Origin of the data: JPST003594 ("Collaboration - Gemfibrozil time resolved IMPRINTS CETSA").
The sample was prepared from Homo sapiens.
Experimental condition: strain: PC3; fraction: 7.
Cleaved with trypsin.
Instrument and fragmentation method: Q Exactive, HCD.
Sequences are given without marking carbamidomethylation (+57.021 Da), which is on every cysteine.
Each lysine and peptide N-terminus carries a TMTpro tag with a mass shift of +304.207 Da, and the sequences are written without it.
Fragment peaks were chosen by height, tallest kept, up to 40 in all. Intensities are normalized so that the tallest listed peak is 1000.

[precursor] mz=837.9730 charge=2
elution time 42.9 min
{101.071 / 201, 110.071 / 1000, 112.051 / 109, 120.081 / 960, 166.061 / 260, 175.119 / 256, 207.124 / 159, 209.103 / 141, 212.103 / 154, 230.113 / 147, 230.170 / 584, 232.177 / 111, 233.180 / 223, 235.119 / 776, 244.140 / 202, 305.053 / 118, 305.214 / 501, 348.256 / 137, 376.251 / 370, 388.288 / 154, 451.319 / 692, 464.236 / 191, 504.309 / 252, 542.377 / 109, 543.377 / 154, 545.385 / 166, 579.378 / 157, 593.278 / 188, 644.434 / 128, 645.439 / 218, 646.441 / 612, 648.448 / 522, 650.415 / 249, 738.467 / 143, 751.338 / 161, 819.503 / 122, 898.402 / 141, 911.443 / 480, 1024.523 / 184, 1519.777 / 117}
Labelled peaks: 451.319 -> y_1, 579.378 -> y_2, 650.415 -> y_3, 376.251 -> b_1, 504.309 -> b_2, 911.443 -> b_5, 1024.523 -> b_6, 348.256 -> a_1, 101.071 -> Imm-Q, 305.214 -> whole tag
Sequences that fit:
#1 AQYEDIAQK with an M+1 precursor | probable, 85%
Molecular formula: C62[13C]14H122N14[15N]4O23
Calculated mass: 1672.9281 Da
Matched intensity: 28%
Observed mass: 1673.931 Da (M+1 peak)